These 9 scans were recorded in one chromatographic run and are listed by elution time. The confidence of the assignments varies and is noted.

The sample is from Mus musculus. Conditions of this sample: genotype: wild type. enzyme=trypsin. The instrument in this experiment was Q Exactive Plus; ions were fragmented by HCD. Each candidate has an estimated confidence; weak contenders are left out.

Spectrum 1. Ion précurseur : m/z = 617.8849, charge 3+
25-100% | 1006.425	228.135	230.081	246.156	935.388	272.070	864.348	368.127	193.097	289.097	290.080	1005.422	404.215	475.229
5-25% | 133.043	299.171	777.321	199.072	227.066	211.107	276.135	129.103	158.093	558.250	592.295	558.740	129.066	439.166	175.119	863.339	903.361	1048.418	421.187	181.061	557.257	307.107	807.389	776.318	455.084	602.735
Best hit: EDDC[Carbamidomethyl]ENGEDETHC[Carbamidomethyl]NK
Assignment confidence: 60%
Identified fragments:
ion	m/z
y1-H2O	129.103
imm C(cam)	133.043
b2-H2O	227.066
y3	421.187
y4	558.250
y7	903.361

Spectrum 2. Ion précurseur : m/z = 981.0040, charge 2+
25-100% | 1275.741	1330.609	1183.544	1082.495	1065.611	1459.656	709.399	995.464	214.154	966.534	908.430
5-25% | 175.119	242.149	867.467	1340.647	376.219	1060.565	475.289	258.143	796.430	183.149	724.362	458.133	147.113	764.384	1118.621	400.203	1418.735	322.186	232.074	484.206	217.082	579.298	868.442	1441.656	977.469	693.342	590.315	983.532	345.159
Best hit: EEC[Carbamidomethyl]GPLPIVVASPHGALSK
Assignment confidence: 90%
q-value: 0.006
Species: Mus musculus
Order taken from the database: E1-L6, P7-I8, P13-H14, G15-S18
Identified fragments:
ion	m/z
y1	147.113
int(GAL)	242.149
int(VAS)	258.143
b4-H2O	458.133
y5	475.289
y7	709.399
y8	796.430
y9	867.467
y10	966.534
b9-H2O	977.469
y11	1065.611
y13	1275.741

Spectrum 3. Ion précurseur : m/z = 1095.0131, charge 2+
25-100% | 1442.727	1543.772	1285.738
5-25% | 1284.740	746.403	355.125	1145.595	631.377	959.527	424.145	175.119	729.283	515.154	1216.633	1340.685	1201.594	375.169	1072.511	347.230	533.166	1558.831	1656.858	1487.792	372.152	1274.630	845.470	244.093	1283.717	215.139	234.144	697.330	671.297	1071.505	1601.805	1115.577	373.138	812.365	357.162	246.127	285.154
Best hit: EDQC[Carbamidomethyl]LTPEAWNVDQGVISK
Assignment confidence: 99%
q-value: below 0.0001
Species: Mus musculus
Order taken from the database: E1-Q3, P7-E8, W10-N11, Q14-V16, S18-K19
Identified fragments:
ion	m/z
int(LT)	215.139
y2	234.144
int(DQ)	244.093
int(QGV)	285.154
y3	347.230
b3-H2O	355.125
b3	373.138
int(C[Carbamidomethyl]LT)	375.169
b4-H2O	515.154
b4	533.166
y6	631.377
int(PEAWNV)	697.330
b6-H2O	729.283
y7	746.403
y8	845.470
y10	1145.595
y11	1216.633
y13	1442.727
y14	1543.772
y15	1656.858

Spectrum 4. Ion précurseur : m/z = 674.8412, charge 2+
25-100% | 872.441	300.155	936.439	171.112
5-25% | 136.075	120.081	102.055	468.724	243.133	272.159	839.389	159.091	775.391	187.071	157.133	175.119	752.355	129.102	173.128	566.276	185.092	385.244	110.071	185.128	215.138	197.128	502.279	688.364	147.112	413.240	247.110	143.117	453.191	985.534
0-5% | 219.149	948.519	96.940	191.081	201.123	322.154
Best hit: LGELPSWIMM[Oxidation]R
Assignment confidence: 90%
Not ruled out: LGELPSWIM[Oxidation]MR (10%)
These differ only in where the modification sits.
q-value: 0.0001
Species: Mus musculus
Order taken from the database: L1-G2
Identified fragments (best match):
ion	m/z
imm E	102.055
a2	143.117
imm W	159.091
b2	171.112
y1	175.119
int(PS)	185.092
int(GE)	187.071
int(EL-CO)	215.138
int(EL)	243.133
a3	272.159
b3	300.155
y2	322.154
a4	385.244
b4	413.240
y3	453.191
y7²⁺	468.724
y4-CH4SO	502.279
y4	566.276
y5	752.355
y6-CH4SO	775.391
y6	839.389
y7-CH4SO	872.441
y7	936.439

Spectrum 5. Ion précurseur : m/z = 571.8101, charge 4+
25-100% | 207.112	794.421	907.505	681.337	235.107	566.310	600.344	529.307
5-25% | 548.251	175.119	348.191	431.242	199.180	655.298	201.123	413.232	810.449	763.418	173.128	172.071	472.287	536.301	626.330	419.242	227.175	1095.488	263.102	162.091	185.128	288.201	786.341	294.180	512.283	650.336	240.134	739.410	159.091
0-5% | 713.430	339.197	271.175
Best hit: GNLANVIRYFPTQALNFAFK
Assignment confidence: 90%
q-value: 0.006
Order taken from the database: G1-N2, L3-Q13, F17-A18, F19-K20
Identified fragments:
ion	m/z
b2	172.071
y2	294.180
y3-NH3	348.191
y4	512.283
y5	626.330
y6	739.410
y7	810.449

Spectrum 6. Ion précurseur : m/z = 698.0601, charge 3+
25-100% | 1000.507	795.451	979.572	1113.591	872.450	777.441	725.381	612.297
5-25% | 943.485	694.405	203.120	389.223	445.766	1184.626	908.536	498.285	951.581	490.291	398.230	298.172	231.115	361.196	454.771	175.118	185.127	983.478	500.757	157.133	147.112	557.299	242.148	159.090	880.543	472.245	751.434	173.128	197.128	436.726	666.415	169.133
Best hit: MRPLPVTLALGAFLNHWR
Assignment confidence: 99%
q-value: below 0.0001
Species: Mus musculus
Order taken from the database: M1-L4, N15-H16
Identified fragments:
ion	m/z
int(LA-CO)	157.133
imm W	159.090
int(PV-CO)	169.133
y1	175.118
int(LA)	185.127
int(PV)	197.128
int(ALG)	242.148
b5²⁺	298.172
y2	361.196
b7-H2O²⁺	389.223
b7²⁺	398.230
y6²⁺	436.726
b8-H2O²⁺	445.766
b8²⁺	454.771
y7²⁺	472.245
b9²⁺	490.291
b4	498.285
y8²⁺	500.757
y9²⁺	557.299
y4	612.297
b6	694.405
y5	725.381
b7-H2O	777.441
b7	795.451
y6	872.450
a8	880.543
b8	908.536
y7	943.485
a9	951.581
b9	979.572
y8-NH3	983.478
y8	1000.507
y9	1113.591
y10	1184.626

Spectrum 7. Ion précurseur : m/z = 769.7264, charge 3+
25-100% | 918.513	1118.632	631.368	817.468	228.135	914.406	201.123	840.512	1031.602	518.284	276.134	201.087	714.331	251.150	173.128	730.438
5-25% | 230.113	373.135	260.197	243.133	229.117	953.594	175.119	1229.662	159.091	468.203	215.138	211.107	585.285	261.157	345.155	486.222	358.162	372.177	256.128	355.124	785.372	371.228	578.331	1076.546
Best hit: VQEDLEAEFQSLTSVLEELK
Assignment confidence: 99%
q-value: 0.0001
Species: Mus musculus
Order taken from the database: V1-Q2, E3-L5, F9-Q10, L19-K20
Identified fragments:
ion	m/z
int(SL-CO)	173.128
int(EA)	201.087
int(SL)	201.123
b2-NH3	211.107
int(LT)	215.138
b2	228.135
int(DL)	229.117
int(LE)	243.133
y2	260.197
int(FQ)	276.134
int(QED-H2O)	355.124
int(EDL)	358.162
y3-H2O	371.228
int(LEE)	372.177
int(QED)	373.135
int(QEDL)	486.222
y4	518.284
b5	585.285
y5	631.368
b6	714.331
y6	730.438
b7	785.372
y7	817.468
b8	914.406
y8	918.513
y9	1031.602
y10	1118.632
y11-NH3	1229.662

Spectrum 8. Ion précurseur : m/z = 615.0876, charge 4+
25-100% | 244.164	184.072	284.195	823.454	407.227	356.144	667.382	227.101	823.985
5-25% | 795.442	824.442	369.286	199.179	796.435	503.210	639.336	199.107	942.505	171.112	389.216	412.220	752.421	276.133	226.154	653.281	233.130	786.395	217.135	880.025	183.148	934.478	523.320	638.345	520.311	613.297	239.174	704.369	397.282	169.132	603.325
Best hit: MISGM[Oxidation]YLGEIVRNILIDFTKK
Assignment confidence: 45%
Not ruled out: M[Oxidation]ISGMYLGEIVRNILIDFTKK (15%)
These differ only in where the modification sits.
Identified fragments (best match):
ion	m/z
a2	217.135
y4	523.320
y5	638.345
y15²⁺	880.025
Probably co-isolated: LGLIPEEFFQFLYPK, 3+, precursor 614.34. Ions: b2 171.112, y2 244.164, b3 284.195, b4 397.282, y3 407.227, y4 520.311, y5 667.382, b7 752.421, y6 795.442, y7 942.505

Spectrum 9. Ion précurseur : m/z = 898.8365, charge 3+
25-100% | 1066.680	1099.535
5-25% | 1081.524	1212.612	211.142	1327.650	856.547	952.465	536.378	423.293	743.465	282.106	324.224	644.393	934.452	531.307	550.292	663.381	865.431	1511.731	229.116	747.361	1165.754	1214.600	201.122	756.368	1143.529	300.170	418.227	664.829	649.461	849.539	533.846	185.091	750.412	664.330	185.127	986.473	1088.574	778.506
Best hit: AIIDHISDSFLDTTVPLLVLIEAAK
Assignment confidence: 99%
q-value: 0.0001
Species: Mus musculus
Order taken from the database: A1-I2, I3-H5, P16-L17, E22-K25
Identified fragments:
ion	m/z
b2	185.127
y2-NH3	201.122
int(PL)	211.142
int(ID)	229.116
int(PLL)	324.224
y4	418.227
int(VPLL)	423.293
y5	531.307
y10²⁺	533.846
int(PLLVL)	536.378
b5	550.292
y6	644.393
int(PLLVLI)	649.461
b6	663.381
b12²⁺	664.330
b12²⁺ isotope	664.829
y7	743.465
b7	750.412
b14-H2O²⁺	756.368
y8	856.547
b8	865.431
b9-H2O	934.452
b9	952.465
y10	1066.680
b10-H2O	1081.524
b10	1099.535
y11	1165.754
b11	1212.612
b12	1327.650
b14-H2O	1511.731